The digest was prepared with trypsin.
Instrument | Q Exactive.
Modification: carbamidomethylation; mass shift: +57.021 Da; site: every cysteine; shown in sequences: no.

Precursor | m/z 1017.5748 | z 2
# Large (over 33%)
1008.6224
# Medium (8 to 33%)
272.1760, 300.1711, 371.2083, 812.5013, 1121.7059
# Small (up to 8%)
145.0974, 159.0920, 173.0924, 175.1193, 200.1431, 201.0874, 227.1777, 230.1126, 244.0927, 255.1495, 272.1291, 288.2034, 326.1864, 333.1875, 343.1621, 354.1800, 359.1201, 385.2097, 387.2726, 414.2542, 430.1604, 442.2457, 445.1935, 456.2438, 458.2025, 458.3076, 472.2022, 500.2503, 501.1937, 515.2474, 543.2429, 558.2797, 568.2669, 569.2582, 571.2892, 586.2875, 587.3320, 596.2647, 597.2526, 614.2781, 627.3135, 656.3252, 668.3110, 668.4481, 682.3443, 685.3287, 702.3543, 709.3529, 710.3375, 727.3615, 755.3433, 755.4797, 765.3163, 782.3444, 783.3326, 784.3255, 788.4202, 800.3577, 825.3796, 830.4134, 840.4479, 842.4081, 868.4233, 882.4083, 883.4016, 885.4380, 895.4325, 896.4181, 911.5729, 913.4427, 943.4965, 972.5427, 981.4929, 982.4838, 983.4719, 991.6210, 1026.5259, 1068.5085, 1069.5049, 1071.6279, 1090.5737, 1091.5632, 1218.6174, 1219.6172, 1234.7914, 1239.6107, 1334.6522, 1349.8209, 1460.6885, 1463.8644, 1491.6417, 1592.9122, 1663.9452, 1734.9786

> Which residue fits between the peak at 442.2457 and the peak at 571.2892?
The difference is 129.0435, which corresponds to glutamate (E), residue mass 129.0426.

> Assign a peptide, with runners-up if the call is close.
#1 WLAAENDIIPVGSPIAVIR: almost certain

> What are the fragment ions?
y1 175.1193
y2 288.2034
y3 387.2726
y4 458.3076
y6 668.4481
y7 755.4797
y8 812.5013
y9 911.5729
y10 1008.6224
y11 1121.7059
y12 1234.7914
y13 1349.8209
y14 1463.8644
y15 1592.9122
y16 1663.9452
y17 1734.9786
b2 300.1711
b3 371.2083
b4 442.2457
b5 571.2892
b6 685.3287
b7 800.3577
b8 913.4427
b9 1026.5259
b6-NH3 668.3110
b7-H2O 782.3444
b7-NH3 783.3326
b8-H2O 895.4325
b8-NH3 896.4181
a2 272.1760
a4 414.2542
a8 885.4380
internal AE-CO 173.0924
internal AE 201.0874
internal II 227.1777
internal EN 244.0927
internal AAE 272.1291
internal NDI 343.1621
internal END 359.1201
internal LAAE 385.2097
internal AEND 430.1604
internal NDII 456.2438
internal ENDI 472.2022
Imm-W 159.0920
b7-NH3 isotope 784.3255

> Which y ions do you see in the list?
y1, y2, y3, y4, y6, y7, y8, y9, y10, y11, y12, y13, y14, y15, y16 and y17.

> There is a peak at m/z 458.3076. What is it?
The signal at m/z 458.3076 is annotated y4: the last 4 residues (AVIR), charge 1+.

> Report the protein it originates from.
Dihydrolipoamide acetyltransferase component of pyruvate dehydrogenase complex (GPY51_15775, A0A6L9JTY4), residues 58 to 76.

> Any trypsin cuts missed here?
There are none.